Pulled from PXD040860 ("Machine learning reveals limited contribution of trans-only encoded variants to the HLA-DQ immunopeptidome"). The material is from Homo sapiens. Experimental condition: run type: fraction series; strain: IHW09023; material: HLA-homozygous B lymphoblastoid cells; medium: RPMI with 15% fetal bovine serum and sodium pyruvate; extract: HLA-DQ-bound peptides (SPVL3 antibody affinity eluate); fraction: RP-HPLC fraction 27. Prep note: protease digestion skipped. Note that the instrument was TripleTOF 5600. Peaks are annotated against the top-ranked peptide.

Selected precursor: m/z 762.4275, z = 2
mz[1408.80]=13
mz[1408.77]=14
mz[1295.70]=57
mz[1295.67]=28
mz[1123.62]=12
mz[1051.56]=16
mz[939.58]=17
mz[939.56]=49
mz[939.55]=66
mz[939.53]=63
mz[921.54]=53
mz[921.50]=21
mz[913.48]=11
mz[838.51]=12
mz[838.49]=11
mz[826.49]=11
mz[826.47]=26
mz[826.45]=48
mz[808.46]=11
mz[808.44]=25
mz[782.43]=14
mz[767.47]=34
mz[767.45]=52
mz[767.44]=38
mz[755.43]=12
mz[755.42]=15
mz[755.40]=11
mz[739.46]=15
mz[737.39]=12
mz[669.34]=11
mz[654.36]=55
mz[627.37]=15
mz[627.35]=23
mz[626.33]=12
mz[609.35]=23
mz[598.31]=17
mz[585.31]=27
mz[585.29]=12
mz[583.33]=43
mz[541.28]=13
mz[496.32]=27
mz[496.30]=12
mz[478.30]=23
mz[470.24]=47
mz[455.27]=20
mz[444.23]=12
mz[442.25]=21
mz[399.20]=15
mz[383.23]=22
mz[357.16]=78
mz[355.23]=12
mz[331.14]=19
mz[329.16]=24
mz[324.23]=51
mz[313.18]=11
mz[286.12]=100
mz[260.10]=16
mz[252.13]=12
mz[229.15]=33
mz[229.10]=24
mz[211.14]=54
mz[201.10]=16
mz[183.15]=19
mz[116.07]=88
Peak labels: 116.07 = y1 +P; 229.15 = y2 +L; 585.31 = y6; 383.23 = b4; 496.32 = b5 +L; 627.35 = b6 +M; 755.42 = b7 +Q; 826.45 = b8 +A; 939.53 = b9 +L; 1295.67 = b13; 1408.77 = b14 +L; 211.14 = y2-H2O; 252.13 = b3-H2O; 478.30 = b5-H2O; 609.35 = b6-H2O; 737.39 = b7-H2O; 808.44 = b8-H2O; 921.54 = b9-H2O; 355.23 = a4; 260.10 = internal-MGA; 286.12 = internal-PMG; 313.18 = internal-QAL; 324.23 = internal-PLL; 331.14 = internal-MQA; 357.16 = internal-PMGA; 399.20 = internal-LPMG; 444.23 = internal-LMQA; 455.27 = internal-PLLM; 470.24 = internal-PMGAL; 583.33 = internal-PLLMQ; 654.36 = internal-PLLMQA
Best match: ATPLLMQALPMGALP
Est. probability: 99%
Also possible: n/a
Modified residues: none; Molecular formula: C69H118N16O18S2; Calculated mass: 1522.8251 Da; Intensity explained: 60%; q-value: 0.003; Species: Homo sapiens; Measured neutral mass: 1522.840 Da